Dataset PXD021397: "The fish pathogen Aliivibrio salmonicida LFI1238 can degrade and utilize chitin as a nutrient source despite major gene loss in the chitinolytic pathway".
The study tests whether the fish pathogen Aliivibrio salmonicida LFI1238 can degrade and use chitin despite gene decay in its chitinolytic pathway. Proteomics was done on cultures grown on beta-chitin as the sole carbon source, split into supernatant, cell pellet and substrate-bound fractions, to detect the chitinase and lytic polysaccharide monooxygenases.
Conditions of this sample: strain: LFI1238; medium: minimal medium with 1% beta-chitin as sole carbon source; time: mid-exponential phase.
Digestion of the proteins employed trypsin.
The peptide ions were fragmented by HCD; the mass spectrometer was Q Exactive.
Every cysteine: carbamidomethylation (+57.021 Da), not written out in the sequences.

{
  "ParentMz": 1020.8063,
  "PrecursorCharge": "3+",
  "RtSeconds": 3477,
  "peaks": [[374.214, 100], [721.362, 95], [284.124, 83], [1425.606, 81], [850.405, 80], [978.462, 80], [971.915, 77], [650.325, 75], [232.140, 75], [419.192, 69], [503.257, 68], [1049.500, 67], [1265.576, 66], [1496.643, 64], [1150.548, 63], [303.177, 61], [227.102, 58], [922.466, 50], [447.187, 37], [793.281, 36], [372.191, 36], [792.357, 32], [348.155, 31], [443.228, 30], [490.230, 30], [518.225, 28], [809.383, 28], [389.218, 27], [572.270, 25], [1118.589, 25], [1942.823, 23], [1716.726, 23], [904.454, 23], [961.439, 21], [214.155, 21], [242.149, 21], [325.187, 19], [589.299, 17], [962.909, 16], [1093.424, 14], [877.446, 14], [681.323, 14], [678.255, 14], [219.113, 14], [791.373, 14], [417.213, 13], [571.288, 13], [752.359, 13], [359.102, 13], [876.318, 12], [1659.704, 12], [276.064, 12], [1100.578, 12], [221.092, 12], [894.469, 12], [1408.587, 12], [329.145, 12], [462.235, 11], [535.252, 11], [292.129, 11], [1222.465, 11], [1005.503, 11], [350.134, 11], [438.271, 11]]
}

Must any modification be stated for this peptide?
Nope.

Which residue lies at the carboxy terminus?
Arginine [R].

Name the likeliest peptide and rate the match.
QLFAEYGLPVPEGYACDTAQEAFEAAGR [very high, 99%]

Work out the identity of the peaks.
y4 = 374.214, y7 = 721.362, int. PEG = 284.124, y13 = 1425.606, y8 = 850.405, y9 = 978.462, y18 2+ = 971.915, y6 = 650.325, y2 = 232.140, int. AFEA = 419.192, y5 = 503.257, y10 = 1049.500, y12 = 1265.576, y14 = 1496.643, y11 = 1150.548, y3 = 303.177, int. PE = 227.102, b8 = 922.466, int. PEGY = 447.187, b3-NH3 = 372.191, b7-NH3 = 792.357, int. FAE = 348.155, b4-NH3 = 443.228, int. PEGYA = 518.225, b7 = 809.383, b3 = 389.218, b5-NH3 = 572.270, b10 = 1118.589, y18 = 1942.823, y16 = 1716.726, b8-H2O = 904.454, y9-NH3 = 961.439, a2 = 214.155, b2 = 242.149, b5 = 589.299, y18-H2O 2+ = 962.909, int. PEGYAC = 678.255, int. FA = 219.113, b7-H2O = 791.373, b5-H2O = 571.288, b6 = 752.359, y15 = 1659.704, int. CD = 276.064, b10-H2O = 1100.578, int. YG = 221.092, a8 = 894.469, y13-NH3 = 1408.587, int. AQE = 329.145, int. GYA = 292.129, int. EYG = 350.134

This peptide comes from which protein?
Succinate--CoA ligase [ADP-forming] subunit beta (sucC, B6EHV6), residues 10 to 37.